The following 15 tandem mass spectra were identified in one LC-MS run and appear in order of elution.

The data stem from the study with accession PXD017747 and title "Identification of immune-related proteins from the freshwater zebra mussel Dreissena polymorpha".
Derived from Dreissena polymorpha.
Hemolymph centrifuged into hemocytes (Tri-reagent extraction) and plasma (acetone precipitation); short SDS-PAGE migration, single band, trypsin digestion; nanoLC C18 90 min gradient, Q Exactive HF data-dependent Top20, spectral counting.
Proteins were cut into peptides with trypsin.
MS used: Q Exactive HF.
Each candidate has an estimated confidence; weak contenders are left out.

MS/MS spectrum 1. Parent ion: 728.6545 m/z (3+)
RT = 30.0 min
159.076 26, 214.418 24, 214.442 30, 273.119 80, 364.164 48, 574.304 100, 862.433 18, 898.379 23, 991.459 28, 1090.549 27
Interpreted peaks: {"y3 +GC[Carbamidomethyl]K": 364.164, "y5 +PI": 574.304, "y7 +C[Carbamidomethyl]K": 862.433, "y8 +E": 991.459, "y9 +V": 1090.549, "b2 +TG": 159.076, "b3 +N": 273.119, "y15-NH3^2": 898.379}
Best hit: TGNVQC[Carbamidomethyl]M[Oxidation]GTEVEC[Carbamidomethyl]KPIGC[Carbamidomethyl]K
Reliability: 90%
Calculated monoisotopic mass: 2182.9479 Da; Precursor mass error: -2.9 ppm; Bond coverage: 7 of 18; Species: Dreissena polymorpha

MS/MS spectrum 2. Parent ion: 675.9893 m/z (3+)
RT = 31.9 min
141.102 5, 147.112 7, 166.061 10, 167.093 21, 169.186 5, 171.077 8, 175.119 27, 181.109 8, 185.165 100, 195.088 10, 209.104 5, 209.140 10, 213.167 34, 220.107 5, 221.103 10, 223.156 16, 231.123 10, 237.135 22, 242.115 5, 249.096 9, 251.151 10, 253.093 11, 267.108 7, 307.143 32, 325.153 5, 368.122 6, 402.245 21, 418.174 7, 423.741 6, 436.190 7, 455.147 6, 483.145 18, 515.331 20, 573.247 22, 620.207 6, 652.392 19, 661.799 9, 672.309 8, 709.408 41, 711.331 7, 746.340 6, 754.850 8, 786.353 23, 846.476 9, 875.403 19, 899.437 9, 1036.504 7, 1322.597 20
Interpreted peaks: {"y1 +K": 147.112, "y2 +C[Carbamidomethyl]": 307.143, "y3 +E": 436.190, "y4 +H": 573.247, "y5 +V": 672.309, "y6 +N": 786.353, "y7 +I": 899.437, "y8 +H": 1036.504, "y11 +GND": 1322.597, "y11^2": 661.799, "y12^2 +V": 711.331, "y13^2 +S": 754.850, "y3-H2O": 418.174, "y13-NH3^2": 746.340, "a2": 185.165}
Best hit: VIGTM[Oxidation]SVGNDHINVHEC[Carbamidomethyl]K
Reliability: 99%
Calculated monoisotopic mass: 2024.9408 Da; Precursor mass error: +2.6 ppm; Bond coverage: 11 of 17; Species: Dreissena polymorpha

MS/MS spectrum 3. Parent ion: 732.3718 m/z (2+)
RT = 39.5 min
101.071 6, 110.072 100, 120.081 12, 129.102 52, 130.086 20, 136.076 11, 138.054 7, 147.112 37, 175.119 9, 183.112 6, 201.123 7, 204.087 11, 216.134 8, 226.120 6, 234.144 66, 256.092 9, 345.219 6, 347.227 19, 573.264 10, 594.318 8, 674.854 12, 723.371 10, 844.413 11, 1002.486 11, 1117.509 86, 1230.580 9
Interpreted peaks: {"y1 +K": 147.112, "y2 +S": 234.144, "y3 +I": 347.227, "y13^2": 674.854, "b5": 573.264, "b8 +TGL": 844.413, "b10 +GT": 1002.486, "b11 +D": 1117.509, "b12 +I": 1230.580, "y1-H2O": 129.102, "y1-NH3": 130.086, "y2-H2O": 216.134, "internal IS-H2O": 183.112, "internal IS": 201.123}
Best hit: DSRVDTGLGTDISK
Reliability: 99%
Calculated monoisotopic mass: 1462.7264 Da; Precursor mass error: +1.8 ppm; Bond coverage: 7 of 13; Species: Dreissena polymorpha

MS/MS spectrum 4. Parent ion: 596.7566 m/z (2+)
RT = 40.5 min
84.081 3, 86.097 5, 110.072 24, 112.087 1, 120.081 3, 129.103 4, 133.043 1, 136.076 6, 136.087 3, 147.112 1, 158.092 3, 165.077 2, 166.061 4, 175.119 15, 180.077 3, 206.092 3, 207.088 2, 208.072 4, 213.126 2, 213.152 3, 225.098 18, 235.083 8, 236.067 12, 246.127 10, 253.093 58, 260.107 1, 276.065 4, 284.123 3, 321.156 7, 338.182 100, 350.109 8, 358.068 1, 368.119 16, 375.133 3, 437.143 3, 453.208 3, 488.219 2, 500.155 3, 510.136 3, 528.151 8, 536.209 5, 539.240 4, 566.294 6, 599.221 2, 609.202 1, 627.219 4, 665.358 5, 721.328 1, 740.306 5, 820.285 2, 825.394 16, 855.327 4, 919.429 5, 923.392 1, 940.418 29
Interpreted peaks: {"y1 +R": 175.119, "y2 +Y": 338.182, "y3 +D": 453.208, "y4 +L": 566.294, "y5 +V": 665.358, "y6 +C[Carbamidomethyl]": 825.394, "y7 +D": 940.418, "y8^2 +H": 539.240, "b2 +DH": 253.093, "b3 +D": 368.119, "b4 +C[Carbamidomethyl]": 528.151, "b5 +V": 627.219, "b6 +L": 740.306, "b7 +D": 855.327, "y1-NH3": 158.092, "y2-NH3": 321.156, "y7-NH3": 923.392, "b2-H2O": 235.083, "b3-H2O": 350.109, "b4-H2O": 510.136, "b5-H2O": 609.202, "a2": 225.098, "a4": 500.155, "a5": 599.221, "internal C[Carbamidomethyl]V": 260.107, "internal DC[Carbamidomethyl]": 276.065, "internal DC[Carbamidomethyl]V": 375.133, "internal DC[Carbamidomethyl]VL": 488.219, "imm L/I": 86.097, "imm H": 110.072, "imm R-NH3": 112.087, "imm C(cam)": 133.043, "imm Y": 136.076}
Best hit: DHDC[Carbamidomethyl]VLDYR
Reliability: 99%
Calculated monoisotopic mass: 1191.4979 Da; Precursor mass error: +0.6 ppm; Bond coverage: 8 of 8; Species: Dreissena polymorpha

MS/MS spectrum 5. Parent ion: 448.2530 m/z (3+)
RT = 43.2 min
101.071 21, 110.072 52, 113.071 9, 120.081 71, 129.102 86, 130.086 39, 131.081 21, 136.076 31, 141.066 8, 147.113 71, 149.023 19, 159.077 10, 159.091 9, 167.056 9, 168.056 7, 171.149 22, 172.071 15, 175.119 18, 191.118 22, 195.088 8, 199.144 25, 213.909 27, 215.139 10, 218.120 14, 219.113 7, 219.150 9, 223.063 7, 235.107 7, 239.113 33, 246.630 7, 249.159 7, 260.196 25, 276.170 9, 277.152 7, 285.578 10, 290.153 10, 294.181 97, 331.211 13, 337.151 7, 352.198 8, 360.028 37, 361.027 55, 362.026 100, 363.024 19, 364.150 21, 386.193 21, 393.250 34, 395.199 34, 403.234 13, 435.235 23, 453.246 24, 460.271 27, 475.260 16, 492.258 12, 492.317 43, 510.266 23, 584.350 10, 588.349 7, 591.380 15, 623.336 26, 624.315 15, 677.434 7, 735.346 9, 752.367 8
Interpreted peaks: {"y1 +K": 147.113, "y2 +F": 294.181, "y3 +V": 393.250, "y4 +V": 492.317, "y5 +V": 591.380, "b2 +HT": 239.113, "b3 +L": 352.198, "b4 +T": 453.246, "b5 +G": 510.266, "b6 +N": 624.315, "b7 +Q": 752.367, "y1-H2O": 129.102, "y1-NH3": 130.086, "y2-H2O": 276.170, "y2-NH3": 277.152, "b4-H2O": 435.235, "b4-H2O^2": 218.120, "b5-H2O": 492.258, "b5-H2O^2": 246.630, "b7-NH3": 735.346, "internal TG-CO": 131.081, "internal TG-H2O": 141.066, "internal TG": 159.077, "internal VV-CO": 171.149, "internal GN": 172.071, "internal VV": 199.144, "internal TL": 215.139, "imm Q": 101.071, "imm H": 110.072, "imm F": 120.081}
Best hit: HTLTGNQVVVFK
Reliability: 99%
Calculated monoisotopic mass: 1341.7405 Da; Precursor mass error: -2.5 ppm; Bond coverage: 10 of 11; Species: Dreissena polymorpha

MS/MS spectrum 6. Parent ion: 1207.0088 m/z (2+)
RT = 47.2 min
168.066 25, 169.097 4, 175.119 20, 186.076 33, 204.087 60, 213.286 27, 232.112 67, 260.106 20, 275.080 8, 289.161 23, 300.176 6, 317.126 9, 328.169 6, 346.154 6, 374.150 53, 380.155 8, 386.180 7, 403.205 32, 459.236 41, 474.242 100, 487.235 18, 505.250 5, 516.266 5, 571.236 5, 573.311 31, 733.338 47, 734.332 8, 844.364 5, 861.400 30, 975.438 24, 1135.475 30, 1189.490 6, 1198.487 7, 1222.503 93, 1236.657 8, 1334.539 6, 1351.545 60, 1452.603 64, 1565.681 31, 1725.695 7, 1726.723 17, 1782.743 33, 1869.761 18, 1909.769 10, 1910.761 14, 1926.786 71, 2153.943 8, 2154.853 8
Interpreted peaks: {"y1 +R": 175.119, "y2 +N": 289.161, "y3 +N": 403.205, "y4 +A": 474.242, "y5 +V": 573.311, "y6 +C[Carbamidomethyl]": 733.338, "y7 +Q": 861.400, "y8 +N": 975.438, "y9 +C[Carbamidomethyl]": 1135.475, "y10 +S": 1222.503, "y11 +E": 1351.545, "y12 +T": 1452.603, "y13 +L": 1565.681, "y14 +C[Carbamidomethyl]": 1725.695, "y15 +G": 1782.743, "y16 +S": 1869.761, "y17 +G": 1926.786, "b2 +C[Carbamidomethyl]V": 260.106, "b3 +G": 317.126, "b4 +G": 374.150, "b5 +I": 487.235, "y3-NH3": 386.180, "y7-NH3": 844.364, "y11-NH3": 1334.539, "y17-NH3": 1909.769, "a2": 232.112, "a4": 346.154, "a5": 459.236, "p-NH3^2": 1198.487, "internal C[Carbamidomethyl]N": 275.080, "y17-NH3 13C": 1910.761}
Best hit: C[Carbamidomethyl]VGGIGSGC[Carbamidomethyl]LTESC[Carbamidomethyl]NQC[Carbamidomethyl]VANNR
Reliability: 99%
Calculated monoisotopic mass: 2412.0039 Da; Precursor mass error: -0.3 ppm; Bond coverage: 20 of 21; Species: Dreissena polymorpha

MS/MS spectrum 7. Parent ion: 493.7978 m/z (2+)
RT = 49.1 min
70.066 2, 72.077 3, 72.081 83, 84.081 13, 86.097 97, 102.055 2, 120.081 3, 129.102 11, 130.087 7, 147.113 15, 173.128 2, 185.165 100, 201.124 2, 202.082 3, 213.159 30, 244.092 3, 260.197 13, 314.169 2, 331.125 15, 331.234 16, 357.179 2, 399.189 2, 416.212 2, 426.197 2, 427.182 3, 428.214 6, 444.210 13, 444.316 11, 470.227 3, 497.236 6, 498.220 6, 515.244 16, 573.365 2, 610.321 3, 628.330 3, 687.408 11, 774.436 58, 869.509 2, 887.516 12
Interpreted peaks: {"y1 +K": 147.113, "y2 +L": 260.197, "y3 +A": 331.234, "y4 +L": 444.316, "y5 +E": 573.365, "y6 +N": 687.408, "y7 +S": 774.436, "y8 +L": 887.516, "b2 +VL": 213.159, "y1-H2O": 129.102, "y1-NH3": 130.087, "y8-H2O": 869.509, "a2": 185.165, "internal LS-CO": 173.128, "internal LS": 201.124, "internal SN": 202.082, "internal NE": 244.092, "internal ELA": 314.169, "internal SNE": 331.125, "internal NEL": 357.179, "internal NELA": 428.214, "internal LSNE": 444.210, "imm V": 72.081, "imm K-NH3": 84.081, "imm L/I": 86.097, "imm E": 102.055}
Best hit: VLSNELALK
Reliability: 99%
Calculated monoisotopic mass: 985.5808 Da; Precursor mass error: +0.3 ppm; Bond coverage: 8 of 8

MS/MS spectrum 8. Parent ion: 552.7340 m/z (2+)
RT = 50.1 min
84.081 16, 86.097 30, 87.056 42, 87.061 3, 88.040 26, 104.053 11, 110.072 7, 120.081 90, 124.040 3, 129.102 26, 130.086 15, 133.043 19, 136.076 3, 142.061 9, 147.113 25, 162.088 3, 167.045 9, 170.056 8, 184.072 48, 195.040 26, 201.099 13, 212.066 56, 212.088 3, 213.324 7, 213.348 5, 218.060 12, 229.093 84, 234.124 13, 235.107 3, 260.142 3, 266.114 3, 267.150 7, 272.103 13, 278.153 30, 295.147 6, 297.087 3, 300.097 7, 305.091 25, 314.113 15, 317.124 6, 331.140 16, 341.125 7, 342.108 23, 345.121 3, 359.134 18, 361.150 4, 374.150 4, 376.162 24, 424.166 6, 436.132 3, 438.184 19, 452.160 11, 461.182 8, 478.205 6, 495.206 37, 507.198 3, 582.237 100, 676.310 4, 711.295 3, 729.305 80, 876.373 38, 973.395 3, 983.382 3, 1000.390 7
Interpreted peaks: {"y1 +K": 147.113, "y2 +M": 278.153, "y3 +C[Carbamidomethyl]": 438.184, "y4 +G": 495.206, "y5 +S": 582.237, "y6 +F": 729.305, "y7 +F": 876.373, "b2 +NN": 229.093, "b3 +F": 376.162, "y1-H2O": 129.102, "y1-NH3": 130.086, "y2-H2O": 260.142, "y6-H2O": 711.295, "y8-NH3": 973.395, "b2-NH3": 212.066, "b3-NH3": 359.134, "a1": 87.056, "a2": 201.099, "internal GC[Carbamidomethyl]": 218.060, "internal FS": 235.107, "internal SGC[Carbamidomethyl]": 305.091, "internal SGC[Carbamidomethyl]M": 436.132, "internal FSGC[Carbamidomethyl]": 452.160, "imm K-NH3": 84.081, "imm M": 104.053, "imm F": 120.081, "imm C(cam)": 133.043}
Best hit: NNFFSGC[Carbamidomethyl]MK
Reliability: 99%
Calculated monoisotopic mass: 1103.4528 Da; Precursor mass error: +0.6 ppm; Bond coverage: 7 of 8; Species: Dreissena polymorpha

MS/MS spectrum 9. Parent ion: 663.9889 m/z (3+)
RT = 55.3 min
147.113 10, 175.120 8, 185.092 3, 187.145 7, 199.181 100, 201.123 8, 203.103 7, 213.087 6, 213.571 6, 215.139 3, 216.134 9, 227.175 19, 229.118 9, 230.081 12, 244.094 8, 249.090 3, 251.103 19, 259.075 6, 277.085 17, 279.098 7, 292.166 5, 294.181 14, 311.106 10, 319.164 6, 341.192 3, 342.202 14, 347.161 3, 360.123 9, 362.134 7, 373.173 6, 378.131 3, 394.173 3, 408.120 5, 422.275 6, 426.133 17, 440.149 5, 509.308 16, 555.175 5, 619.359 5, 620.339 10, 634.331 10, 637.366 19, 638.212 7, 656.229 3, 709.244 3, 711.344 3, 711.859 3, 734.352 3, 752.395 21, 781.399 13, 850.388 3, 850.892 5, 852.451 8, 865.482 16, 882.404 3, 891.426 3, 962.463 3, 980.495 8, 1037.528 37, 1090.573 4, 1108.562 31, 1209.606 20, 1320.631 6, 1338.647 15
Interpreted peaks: {"y1 +K": 147.113, "y2 +F": 294.181, "y3 +K": 422.275, "y4 +S": 509.308, "y5 +Q": 637.366, "y6 +D": 752.395, "y7 +I": 865.482, "y8 +D": 980.495, "y9 +G": 1037.528, "y10 +A": 1108.562, "y11 +T": 1209.606, "y12 +E": 1338.647, "b2 +LI": 227.175, "b3 +D": 342.202, "y5-H2O": 619.359, "y5-NH3": 620.339, "y12-H2O": 1320.631, "a2": 199.181, "internal ID-CO": 201.123, "internal SK": 216.134, "internal ID": 229.118, "internal DQ": 244.094, "internal M[Oxidation]E-CO": 249.090, "internal DY-CO": 251.103, "internal M[Oxidation]E-H2O": 259.075, "internal M[Oxidation]E": 277.085, "internal DY": 279.098, "internal YM[Oxidation]": 311.106, "internal M[Oxidation]ET-H2O": 360.123, "internal M[Oxidation]ET": 378.131, "internal DYM[Oxidation]": 426.133, "internal YM[Oxidation]E": 440.149, "internal DYM[Oxidation]E": 555.175}
Best hit: LIDYM[Oxidation]ETAGDIDQSKFK
Reliability: 99%
Calculated monoisotopic mass: 1988.9401 Da; Precursor mass error: +2.4 ppm; Bond coverage: 14 of 16; Species: Dreissena polymorpha

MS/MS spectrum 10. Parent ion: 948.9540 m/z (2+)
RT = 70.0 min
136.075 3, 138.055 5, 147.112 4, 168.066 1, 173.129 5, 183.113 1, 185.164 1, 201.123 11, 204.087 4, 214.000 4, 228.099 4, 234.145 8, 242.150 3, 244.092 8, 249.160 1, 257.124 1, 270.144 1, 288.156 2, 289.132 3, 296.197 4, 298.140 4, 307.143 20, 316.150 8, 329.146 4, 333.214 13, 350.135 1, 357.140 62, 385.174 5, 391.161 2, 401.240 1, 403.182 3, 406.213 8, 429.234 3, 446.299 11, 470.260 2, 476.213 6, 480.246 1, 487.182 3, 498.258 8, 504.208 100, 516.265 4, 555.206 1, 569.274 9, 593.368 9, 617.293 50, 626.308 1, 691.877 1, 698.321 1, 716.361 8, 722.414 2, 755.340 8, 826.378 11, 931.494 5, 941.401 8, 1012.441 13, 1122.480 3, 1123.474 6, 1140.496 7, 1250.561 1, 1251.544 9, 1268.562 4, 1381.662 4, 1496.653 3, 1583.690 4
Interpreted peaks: {"y1 +K": 147.112, "y2 +C[Carbamidomethyl]": 307.143, "y3 +V": 406.213, "y4 +Y": 569.274, "y5 +E": 698.321, "y6 +G": 755.340, "y7 +A": 826.378, "y8 +D": 941.401, "y9 +A": 1012.441, "y10 +Q": 1140.496, "y11 +Q": 1268.562, "y12 +L": 1381.662, "y13 +D": 1496.653, "y14 +S": 1583.690, "b2 +LS": 201.123, "b4 +IS": 401.240, "b5 +D": 516.265, "y2-H2O": 289.132, "y10-H2O": 1122.480, "y10-NH3": 1123.474, "y11-H2O": 1250.561, "y11-NH3": 1251.544, "b2-H2O": 183.113, "b3-H2O": 296.197, "b5-H2O": 498.258, "a2": 173.129, "internal DAG": 244.092, "internal SIS-H2O": 270.144, "internal SIS": 288.156, "internal ISD-H2O": 298.140, "internal ISD": 316.150, "internal GEY": 350.135, "internal SISD": 403.182, "internal ISDL": 429.234, "imm Y": 136.075}
Best hit: LSISDLQQADAGEYVC[Carbamidomethyl]K
Reliability: 99%
Calculated monoisotopic mass: 1895.8935 Da; Precursor mass error: -0.0 ppm; Bond coverage: 15 of 16; Species: Dreissena polymorpha

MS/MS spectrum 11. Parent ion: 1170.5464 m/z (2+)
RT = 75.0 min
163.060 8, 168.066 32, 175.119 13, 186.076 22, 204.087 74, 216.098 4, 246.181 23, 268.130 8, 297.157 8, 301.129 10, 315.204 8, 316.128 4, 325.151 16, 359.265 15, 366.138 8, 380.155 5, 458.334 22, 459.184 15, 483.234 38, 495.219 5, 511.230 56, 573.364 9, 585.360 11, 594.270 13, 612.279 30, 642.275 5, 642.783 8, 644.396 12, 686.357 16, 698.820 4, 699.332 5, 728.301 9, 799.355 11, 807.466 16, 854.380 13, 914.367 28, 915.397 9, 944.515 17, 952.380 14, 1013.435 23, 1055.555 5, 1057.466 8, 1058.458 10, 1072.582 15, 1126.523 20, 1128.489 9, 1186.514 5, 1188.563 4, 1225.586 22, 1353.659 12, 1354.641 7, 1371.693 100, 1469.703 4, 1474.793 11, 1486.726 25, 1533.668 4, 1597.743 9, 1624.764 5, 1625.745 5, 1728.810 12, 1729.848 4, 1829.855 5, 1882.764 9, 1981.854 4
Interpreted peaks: {"y2 +VK": 246.181, "y3 +L": 359.265, "y4 +V": 458.334, "y5 +D": 573.364, "y6 +A": 644.396, "y7 +Y": 807.466, "y8 +H": 944.515, "y9 +Q": 1072.582, "y12 +PSD": 1371.693, "y12^2": 686.357, "y13 +D": 1486.726, "y15 +NQ": 1728.810, "y16 +T": 1829.855, "b3 +[Gln->pyro-Glu]-QVG": 268.130, "b4 +G": 325.151, "b5 +W": 511.230, "b6 +T": 612.279, "b8 +NQ": 854.380, "b17": 1882.764, "b18 +V": 1981.854, "y9-NH3": 1055.555, "y12-H2O": 1353.659, "y13-NH3": 1469.703, "y14-NH3": 1597.743, "b6-H2O": 594.270, "b9-NH3": 952.380, "a4": 297.157, "a5": 483.234, "internal TN": 216.098, "internal HY": 301.129, "internal TNQD": 459.184, "internal PSDQHY": 728.301}
Best hit: [Gln->pyro-Glu]-QVGGWTNQDPSDQHYADVLVK
Reliability: 99%
Calculated monoisotopic mass: 2339.0818 Da; Precursor mass error: -1.5 ppm; Bond coverage: 14 of 20; Species: Dreissena polymorpha

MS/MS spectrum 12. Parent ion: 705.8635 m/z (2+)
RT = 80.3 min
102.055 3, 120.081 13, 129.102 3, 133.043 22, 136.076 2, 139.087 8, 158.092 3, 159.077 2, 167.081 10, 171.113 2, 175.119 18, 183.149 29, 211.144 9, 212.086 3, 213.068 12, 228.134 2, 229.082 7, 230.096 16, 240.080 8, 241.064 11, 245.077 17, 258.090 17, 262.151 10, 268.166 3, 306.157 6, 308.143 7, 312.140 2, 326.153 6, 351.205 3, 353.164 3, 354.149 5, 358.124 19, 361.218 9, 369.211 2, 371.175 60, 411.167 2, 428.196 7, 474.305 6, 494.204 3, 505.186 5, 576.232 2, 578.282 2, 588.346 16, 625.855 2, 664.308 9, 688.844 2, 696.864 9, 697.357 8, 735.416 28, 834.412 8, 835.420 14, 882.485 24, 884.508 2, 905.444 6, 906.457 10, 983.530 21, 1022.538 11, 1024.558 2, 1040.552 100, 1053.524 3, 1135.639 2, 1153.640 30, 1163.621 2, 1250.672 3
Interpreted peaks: {"y1 +R": 175.119, "y2 +S": 262.151, "y3 +V": 361.218, "y4 +I": 474.305, "y5 +N": 588.346, "y6 +F": 735.416, "y7 +F": 882.485, "y8 +T": 983.530, "y9 +G": 1040.552, "y10 +I": 1153.640, "y11^2 +P": 625.855, "b2 +C[Carbamidomethyl]P": 258.090, "b3 +I": 371.175, "b4 +G": 428.196, "y1-NH3": 158.092, "y9-H2O": 1022.538, "y10-H2O": 1135.639, "b2-H2O": 240.080, "b3-H2O": 353.164, "a1": 133.043, "a2": 230.096, "p-H2O^2": 696.864, "p-NH3^2": 697.357, "internal GT": 159.077, "internal IG": 171.113, "internal PI-CO": 183.149, "internal PI": 211.144, "internal NI": 228.134, "internal PIG": 268.166, "internal PIGT": 369.211, "imm F": 120.081}
Best hit: C[Carbamidomethyl]PIGTFFNIVSR
Reliability: 99%
Calculated monoisotopic mass: 1409.7126 Da; Precursor mass error: -0.1 ppm; Bond coverage: 11 of 11; Species: Dreissena polymorpha

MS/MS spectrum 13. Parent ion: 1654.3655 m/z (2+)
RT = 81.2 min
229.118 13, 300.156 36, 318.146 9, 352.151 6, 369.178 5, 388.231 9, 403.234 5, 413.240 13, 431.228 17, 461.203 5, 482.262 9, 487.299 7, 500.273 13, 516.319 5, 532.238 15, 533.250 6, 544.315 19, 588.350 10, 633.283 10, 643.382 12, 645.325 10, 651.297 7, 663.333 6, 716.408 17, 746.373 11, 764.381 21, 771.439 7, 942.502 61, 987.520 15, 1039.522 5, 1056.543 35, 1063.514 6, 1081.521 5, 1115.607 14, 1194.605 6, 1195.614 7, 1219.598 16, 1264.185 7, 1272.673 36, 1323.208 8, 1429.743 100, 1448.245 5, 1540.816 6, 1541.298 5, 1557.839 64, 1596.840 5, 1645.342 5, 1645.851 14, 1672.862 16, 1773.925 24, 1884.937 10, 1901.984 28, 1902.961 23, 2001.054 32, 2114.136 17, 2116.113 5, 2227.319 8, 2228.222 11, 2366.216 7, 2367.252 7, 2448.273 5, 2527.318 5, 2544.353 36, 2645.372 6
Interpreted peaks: {"y3 +NVR": 388.231, "y4 +V": 487.299, "y5 +T": 588.350, "y6 +Q": 716.408, "y8 +PE": 942.502, "y9 +N": 1056.543, "y10 +Y": 1219.598, "y12 +PL": 1429.743, "y13 +K": 1557.839, "y14 +D": 1672.862, "y15 +T": 1773.925, "y16 +Q": 1901.984, "y17 +V": 2001.054, "y18 +I": 2114.136, "y22": 2544.353, "y22^2": 1272.673, "y23 +T": 2645.372, "y23^2": 1323.208, "y25^2 +SY": 1448.245, "y28^2 +IAL": 1596.840, "b2 +DI": 229.118, "b3 +A": 300.156, "b4 +L": 413.240, "b5 +S": 500.273, "b6 +Y": 663.333, "b7 +T": 764.381, "b10 +PGY": 1081.521, "b11 +L": 1194.605, "b21": 2366.216, "y9-NH3": 1039.522, "y13-NH3": 1540.816, "y16-NH3": 1884.937, "y22-NH3": 2527.318, "y22-NH3^2": 1264.185, "b5-H2O": 482.262, "b6-H2O": 645.325, "b7-H2O": 746.373, "b10-H2O": 1063.514, "p-H2O^2": 1645.342, "p-NH3^2": 1645.851, "internal PGY": 318.146, "internal SYT": 352.151, "internal PGYL": 431.228, "internal PGYLI": 544.315, "internal PGYLIV": 643.382, "b11 13C": 1195.614}
Best hit: DIALSYTPGYLIVQTDKPLYNPEQTVNVR
Reliability: 99%
Calculated monoisotopic mass: 3306.7136 Da; Precursor mass error: +0.9 ppm; Bond coverage: 22 of 28; Species: Dreissena polymorpha

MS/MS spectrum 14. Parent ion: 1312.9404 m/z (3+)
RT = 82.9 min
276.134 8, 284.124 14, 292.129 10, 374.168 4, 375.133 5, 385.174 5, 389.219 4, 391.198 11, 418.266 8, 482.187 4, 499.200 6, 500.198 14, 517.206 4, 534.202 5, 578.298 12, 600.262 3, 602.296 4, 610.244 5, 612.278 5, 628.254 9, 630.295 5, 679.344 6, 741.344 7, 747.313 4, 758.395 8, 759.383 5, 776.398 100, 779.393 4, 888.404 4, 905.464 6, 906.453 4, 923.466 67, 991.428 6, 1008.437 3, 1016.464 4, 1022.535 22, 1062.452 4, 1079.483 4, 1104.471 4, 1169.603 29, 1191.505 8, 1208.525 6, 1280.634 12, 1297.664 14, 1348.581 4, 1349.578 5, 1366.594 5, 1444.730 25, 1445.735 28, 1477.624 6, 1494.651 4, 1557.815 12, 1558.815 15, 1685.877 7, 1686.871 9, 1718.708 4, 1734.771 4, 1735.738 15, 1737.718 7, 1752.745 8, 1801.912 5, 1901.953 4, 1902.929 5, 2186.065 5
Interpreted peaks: {"y4": 418.266, "y5 +C[Carbamidomethyl]": 578.298, "y6 +T": 679.344, "y7 +P": 776.398, "y8 +F": 923.466, "y9 +V": 1022.535, "y10 +F": 1169.603, "y11 +Q": 1297.664, "y12 +F": 1444.730, "y13 +L": 1557.815, "y15 +GA": 1685.877, "y17 +TD": 1901.953, "b2 +QY": 292.129, "b3 +V": 391.198, "b8": 1008.437, "b9 +A": 1079.483, "b10 +E": 1208.525, "b12 +SA": 1366.594, "b13 +Q": 1494.651, "b16 +GSN": 1752.745, "y11-NH3": 1280.634, "b3-NH3": 374.168, "b4-NH3": 534.202, "b6-H2O": 747.313, "b8-NH3": 991.428, "b9-NH3": 1062.452, "b10-NH3": 1191.505, "b12-H2O": 1348.581, "b12-NH3": 1349.578, "b13-NH3": 1477.624, "b16-NH3": 1735.738, "internal FQ": 276.134, "internal PAD": 284.124, "internal C[Carbamidomethyl]VD": 375.133, "internal PADT": 385.174, "internal LFQ": 389.219, "internal PADTD": 500.198, "internal PTC[Carbamidomethyl]GT": 517.206, "internal PTC[Carbamidomethyl]GTL": 630.295, "y12 13C": 1445.735, "y13 13C": 1558.815, "y15 13C": 1686.871}
Best hit: QYVC[Carbamidomethyl]VDKDAESAQGSNPADTDGALFQFVFPTC[Carbamidomethyl]GTLK
Reliability: 99%
Calculated monoisotopic mass: 3935.7982 Da; Precursor mass error: +0.3 ppm; Bond coverage: 20 of 35; Species: Dreissena polymorpha

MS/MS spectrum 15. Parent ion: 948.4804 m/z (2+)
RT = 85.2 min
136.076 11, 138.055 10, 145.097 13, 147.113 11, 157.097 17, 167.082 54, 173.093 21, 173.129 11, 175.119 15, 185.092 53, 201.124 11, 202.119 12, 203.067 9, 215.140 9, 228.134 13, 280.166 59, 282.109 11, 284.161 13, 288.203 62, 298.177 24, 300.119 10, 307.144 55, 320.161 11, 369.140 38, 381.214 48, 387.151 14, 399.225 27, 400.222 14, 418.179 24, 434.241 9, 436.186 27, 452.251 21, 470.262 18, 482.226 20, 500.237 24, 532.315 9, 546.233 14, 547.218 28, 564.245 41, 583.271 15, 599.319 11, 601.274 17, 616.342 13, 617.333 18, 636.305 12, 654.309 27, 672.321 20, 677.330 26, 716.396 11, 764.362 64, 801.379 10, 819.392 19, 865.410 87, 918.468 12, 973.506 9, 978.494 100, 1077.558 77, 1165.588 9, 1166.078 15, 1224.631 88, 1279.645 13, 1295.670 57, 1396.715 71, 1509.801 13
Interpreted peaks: {"y1 +K": 147.113, "y2 +C[Carbamidomethyl]": 307.144, "y3 +E": 436.186, "y4 +Q": 564.245, "y5 +L": 677.330, "y6 +S": 764.362, "y7 +T": 865.410, "y8 +L": 978.494, "y9 +V": 1077.558, "y10 +F": 1224.631, "y11 +A": 1295.670, "y12 +T": 1396.715, "y13 +L": 1509.801, "b2 +SD": 203.067, "b3 +P": 300.119, "b4 +S": 387.151, "b5 +L": 500.237, "b7 +TA": 672.321, "b8 +F": 819.392, "y3-H2O": 418.179, "y4-H2O": 546.233, "y4-NH3": 547.218, "b3-H2O": 282.109, "b4-H2O": 369.140, "b5-H2O": 482.226, "b6-H2O": 583.271, "b7-H2O": 654.309, "b8-H2O": 801.379, "internal TA-CO": 145.097, "internal PS-CO": 157.097, "internal PS-H2O": 167.082, "internal TA": 173.093, "internal SL-CO": 173.129, "internal PS": 185.092, "internal SL": 201.124, "internal LT": 215.140, "internal PSL-H2O": 280.166, "internal PSL": 298.177, "internal TAF": 320.161, "internal PSLT": 399.225, "internal PSLTA": 470.262, "internal PSLTAF": 617.333}
Best hit: SDPSLTAFVLTSLQEC[Carbamidomethyl]K
Reliability: 90%
Calculated monoisotopic mass: 1894.9346 Da; Precursor mass error: +6.1 ppm; Bond coverage: 15 of 16